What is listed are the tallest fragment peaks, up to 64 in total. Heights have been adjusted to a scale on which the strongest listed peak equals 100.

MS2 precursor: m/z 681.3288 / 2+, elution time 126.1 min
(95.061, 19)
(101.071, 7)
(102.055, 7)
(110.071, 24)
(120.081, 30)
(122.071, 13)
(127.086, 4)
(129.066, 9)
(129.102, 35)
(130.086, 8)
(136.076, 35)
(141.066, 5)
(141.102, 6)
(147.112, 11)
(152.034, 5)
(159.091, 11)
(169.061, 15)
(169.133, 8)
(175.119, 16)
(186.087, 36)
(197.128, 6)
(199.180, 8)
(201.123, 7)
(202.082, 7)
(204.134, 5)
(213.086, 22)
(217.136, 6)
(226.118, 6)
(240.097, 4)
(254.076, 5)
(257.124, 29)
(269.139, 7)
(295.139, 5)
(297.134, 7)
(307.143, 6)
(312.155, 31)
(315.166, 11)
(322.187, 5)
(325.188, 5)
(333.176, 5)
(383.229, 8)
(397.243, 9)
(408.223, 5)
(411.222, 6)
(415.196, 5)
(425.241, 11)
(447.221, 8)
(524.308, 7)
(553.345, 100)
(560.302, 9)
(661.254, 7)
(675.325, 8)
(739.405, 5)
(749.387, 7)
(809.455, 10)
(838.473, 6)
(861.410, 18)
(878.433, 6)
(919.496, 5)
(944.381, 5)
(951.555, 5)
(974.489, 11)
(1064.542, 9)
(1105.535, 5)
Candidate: GQAMLWDLNEGK
How sure: very strong, 99%
PTMs: none | Chemical formula: C59H92N16O19S | Calculated mass: 1360.6445 Da | Share of listed intensity explained: 32% | Bonds covered: 10 of 11 | Protein: Small ribosomal subunit protein RACK1 (RACK1, P63244) | Residues: 214-225 | Neutral mass: 1360.643 Da
Explained peaks:
(95.061, 19) (?)
(101.071, 7) (immonium Q)
(102.055, 7) (immonium E)
(110.071, 24) (?)
(120.081, 30) (?)
(122.071, 13) (?)
(127.086, 4) (?)
(129.066, 9) (?)
(129.102, 35) (y1-18)
(130.086, 8) (y1-17)
(136.076, 35) (?)
(141.066, 5) (?)
(141.102, 6) (?)
(147.112, 11) (y1)
(152.034, 5) (?)
(159.091, 11) (immonium W)
(169.061, 15) (b2-17)
(169.133, 8) (?)
(175.119, 16) (?)
(186.087, 36) (b2)
(197.128, 6) (?)
(199.180, 8) (?)
(201.123, 7) (?)
(202.082, 7) (?)
(204.134, 5) (y2)
(213.086, 22) (?)
(217.136, 6) (?)
(226.118, 6) (?)
(240.097, 4) (b3-17)
(254.076, 5) (?)
(257.124, 29) (b3)
(269.139, 7) (?)
(295.139, 5) (?)
(297.134, 7) (?)
(307.143, 6) (?)
(312.155, 31) (?)
(315.166, 11) (y3-18)
(322.187, 5) (?)
(325.188, 5) (?)
(333.176, 5) (y3)
(383.229, 8) (?)
(397.243, 9) (?)
(408.223, 5) (?)
(411.222, 6) (?)
(415.196, 5) (internal-LWD)
(425.241, 11) (?)
(447.221, 8) (y4)
(524.308, 7) (?)
(553.345, 100) (?)
(560.302, 9) (y5)
(661.254, 7) (?)
(675.325, 8) (y6)
(739.405, 5) (?)
(749.387, 7) (?)
(809.455, 10) (?)
(838.473, 6) (?)
(861.410, 18) (y7)
(878.433, 6) (?)
(919.496, 5) (?)
(944.381, 5) (?)
(951.555, 5) (?)
(974.489, 11) (y8)
(1064.542, 9) (?)
(1105.535, 5) (y9)

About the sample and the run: Sampled organism(s): Homo sapiens. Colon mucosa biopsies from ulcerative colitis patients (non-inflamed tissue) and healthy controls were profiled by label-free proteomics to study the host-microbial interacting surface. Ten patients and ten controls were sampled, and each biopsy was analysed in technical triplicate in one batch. Experimental condition: material: colon mucosa biopsy (sigmoid); clinical group: ulcerative colitis (non-inflamed tissue); method: nanoLC C18, Q Exactive Plus, positive DDA, label-free. Fragmented by HCD.